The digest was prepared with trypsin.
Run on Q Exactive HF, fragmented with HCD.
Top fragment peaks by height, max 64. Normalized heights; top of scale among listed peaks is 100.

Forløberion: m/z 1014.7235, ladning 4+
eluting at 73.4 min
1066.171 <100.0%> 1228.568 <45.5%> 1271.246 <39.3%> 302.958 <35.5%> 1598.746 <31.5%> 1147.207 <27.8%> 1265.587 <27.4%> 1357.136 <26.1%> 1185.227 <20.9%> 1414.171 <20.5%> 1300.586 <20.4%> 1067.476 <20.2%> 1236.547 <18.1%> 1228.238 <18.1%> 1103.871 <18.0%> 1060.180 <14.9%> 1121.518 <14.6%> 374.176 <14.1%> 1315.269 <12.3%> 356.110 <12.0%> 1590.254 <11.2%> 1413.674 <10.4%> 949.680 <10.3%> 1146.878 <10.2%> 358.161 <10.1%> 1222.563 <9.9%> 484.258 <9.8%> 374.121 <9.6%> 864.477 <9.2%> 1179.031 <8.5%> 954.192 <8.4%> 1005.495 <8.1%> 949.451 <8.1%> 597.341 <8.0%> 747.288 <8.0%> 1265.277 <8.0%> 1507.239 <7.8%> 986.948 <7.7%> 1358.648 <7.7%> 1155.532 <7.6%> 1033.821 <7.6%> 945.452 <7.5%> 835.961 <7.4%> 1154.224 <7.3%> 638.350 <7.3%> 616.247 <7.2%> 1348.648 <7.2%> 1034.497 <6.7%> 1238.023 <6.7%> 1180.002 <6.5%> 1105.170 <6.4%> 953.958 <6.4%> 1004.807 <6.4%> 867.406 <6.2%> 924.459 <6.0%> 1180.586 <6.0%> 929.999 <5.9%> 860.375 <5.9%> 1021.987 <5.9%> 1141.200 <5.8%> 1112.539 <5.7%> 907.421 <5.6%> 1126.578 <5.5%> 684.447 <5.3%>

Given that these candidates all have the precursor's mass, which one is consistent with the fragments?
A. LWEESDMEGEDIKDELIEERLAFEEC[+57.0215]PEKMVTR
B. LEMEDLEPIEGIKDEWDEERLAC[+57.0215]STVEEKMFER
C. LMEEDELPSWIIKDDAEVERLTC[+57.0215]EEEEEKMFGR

Answer: C
Per candidate, the matched b and y ions number 0 for A, 10 for B and 21 for C.

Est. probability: 99%
Assigned peaks: y5 = 638.350, y14++ = 907.421, y18++ = 1121.518, y19++ = 1179.031, y20++ = 1236.547, y21++ = 1300.586, y21+++ = 867.406, y22++ = 1357.136, y23++ = 1413.674, y24+++ = 1004.807, y25+++ = 1033.821, y26++ = 1598.746, y26+++ = 1066.171, y27+++ = 1103.871, y28+++ = 1146.878, y29+++ = 1185.227, y30+++ = 1228.238, y31+++ = 1271.246, b3 = 374.176, b6 = 747.288, b7 = 860.375, y26-NH3++ = 1590.254, int. EED-H2O = 356.110, int. DEL = 358.161, int. EED = 374.121, int. LPSW = 484.258, int. PSWII = 597.341, y28+++ M+1 = 1147.207, y30+++ M+1 = 1228.568, y23++ M+1 = 1414.171